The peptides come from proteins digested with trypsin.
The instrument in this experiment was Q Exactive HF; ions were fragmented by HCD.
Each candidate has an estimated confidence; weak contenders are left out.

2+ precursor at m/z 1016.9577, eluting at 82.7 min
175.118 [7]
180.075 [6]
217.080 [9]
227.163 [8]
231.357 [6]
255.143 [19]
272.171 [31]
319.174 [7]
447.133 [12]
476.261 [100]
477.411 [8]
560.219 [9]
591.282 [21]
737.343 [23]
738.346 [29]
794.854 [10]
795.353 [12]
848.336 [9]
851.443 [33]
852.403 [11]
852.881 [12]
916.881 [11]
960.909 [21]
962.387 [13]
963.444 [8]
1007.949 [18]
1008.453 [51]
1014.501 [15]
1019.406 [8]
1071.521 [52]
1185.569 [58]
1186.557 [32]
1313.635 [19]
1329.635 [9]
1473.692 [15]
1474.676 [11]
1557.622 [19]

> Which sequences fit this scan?
1. ISEDDC[+57.0215]KNGYLFDGFPR	near certain

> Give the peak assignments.
y4 (476.26), y10 (1185.57), y9 (1071.52), precursor-NH3++ (1008.45), y7 (851.44), y2 (272.17), y6 (738.35), y12++ (737.34), y5 (591.28), b13 (1557.62), y2-NH3 (255.14), precursor-H2O++ (1007.95), y8 (1014.50), y12 (1473.69), b8 (962.39), y13++ iso1 (795.35), int SEDD (447.13), y15++ (916.88), y13++ (794.85), int SE (217.08), b7 (848.34), b5 (560.22), b9 (1019.41), y1 (175.12)